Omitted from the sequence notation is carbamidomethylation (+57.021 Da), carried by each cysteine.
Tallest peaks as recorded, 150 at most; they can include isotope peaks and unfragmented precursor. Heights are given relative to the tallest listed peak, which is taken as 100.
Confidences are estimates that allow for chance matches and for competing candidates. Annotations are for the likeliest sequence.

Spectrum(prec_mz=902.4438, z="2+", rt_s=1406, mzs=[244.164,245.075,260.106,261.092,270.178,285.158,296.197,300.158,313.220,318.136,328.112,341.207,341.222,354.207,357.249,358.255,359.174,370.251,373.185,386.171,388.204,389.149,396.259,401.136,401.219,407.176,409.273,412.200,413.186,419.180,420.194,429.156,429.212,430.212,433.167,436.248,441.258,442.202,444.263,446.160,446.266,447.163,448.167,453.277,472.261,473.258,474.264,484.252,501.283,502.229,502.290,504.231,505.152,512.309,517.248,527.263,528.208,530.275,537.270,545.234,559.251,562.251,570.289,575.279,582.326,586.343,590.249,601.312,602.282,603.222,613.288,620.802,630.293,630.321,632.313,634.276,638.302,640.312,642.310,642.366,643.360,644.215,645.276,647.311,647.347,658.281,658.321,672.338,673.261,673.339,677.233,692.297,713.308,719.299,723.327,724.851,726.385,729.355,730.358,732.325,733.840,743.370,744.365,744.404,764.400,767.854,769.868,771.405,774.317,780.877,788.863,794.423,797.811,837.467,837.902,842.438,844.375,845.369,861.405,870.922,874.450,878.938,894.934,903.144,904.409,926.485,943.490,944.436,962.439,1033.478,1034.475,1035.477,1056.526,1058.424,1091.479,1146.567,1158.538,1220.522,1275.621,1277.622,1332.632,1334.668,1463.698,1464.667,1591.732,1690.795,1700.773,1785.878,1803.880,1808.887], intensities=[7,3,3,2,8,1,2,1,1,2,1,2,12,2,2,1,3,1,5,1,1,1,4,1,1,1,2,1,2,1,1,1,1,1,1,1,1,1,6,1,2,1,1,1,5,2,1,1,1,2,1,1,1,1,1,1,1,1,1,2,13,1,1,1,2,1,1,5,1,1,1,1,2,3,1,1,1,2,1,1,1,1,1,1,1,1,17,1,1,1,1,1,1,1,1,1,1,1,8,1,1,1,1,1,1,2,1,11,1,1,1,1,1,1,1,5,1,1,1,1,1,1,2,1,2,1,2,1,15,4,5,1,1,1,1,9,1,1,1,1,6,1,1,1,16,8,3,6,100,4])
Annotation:
244.164	y2 +PK
357.249	y3 +L
601.312	y5 +ED
730.358	y6 +E
861.405	y7 +M
962.439	y8 +T
1033.478	y9 +A
517.248	y9++
1146.567	y10 +L
1275.621	y11 +E
638.302	y11++
1463.698	y13 +MG
732.325	y13++
767.854	y14++ +A
1591.732	y15 +G
1690.795	y16 +V
270.178	b3 +LVG
341.222	b4 +A
472.261	b5 +M
658.321	b7 +GE
771.405	b8 +L
842.438	b9 +A
943.490	b10 +T
1332.632	b13 +MEE
844.375	y7-NH3
944.436	y8-H2O
723.327	y13-H2O++
640.312	b7-H2O
1056.526	b11-H2O
313.220	a4
444.263	a5
630.321	a7
1803.880	precursor
260.106	int(GAM)
359.174	int(VGAM)
389.149	int(AMGE)
358.255	y3 isotope
1034.475	y9 isotope
1035.477	y9 2nd isotope
Shortlist:
- LVGAMGELATMEEDLPK, secure
Mods: none
Formula: C77H130N18O27S2
Monoisotopic mass: 1802.8794 Da
Intensity explained: 64%
Cleavages seen: 15 of 16
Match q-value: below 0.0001
Organism: Akkermansia muciniphila

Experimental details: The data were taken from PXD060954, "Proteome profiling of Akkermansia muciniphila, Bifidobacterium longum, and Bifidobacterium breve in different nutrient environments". Sample origin: Akkermansia muciniphila ATCC BAA-835. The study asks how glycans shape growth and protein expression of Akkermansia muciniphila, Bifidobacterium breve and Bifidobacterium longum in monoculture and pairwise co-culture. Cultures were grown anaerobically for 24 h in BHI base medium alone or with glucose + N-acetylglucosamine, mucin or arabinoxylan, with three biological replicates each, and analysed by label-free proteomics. The sample: strain: ATCC BAA-835; treatment: monoculture; medium: BHI base medium; material: cell pellet; time: 24 h. Enzymatic digestion was performed using trypsin. Run on timsTOF Pro.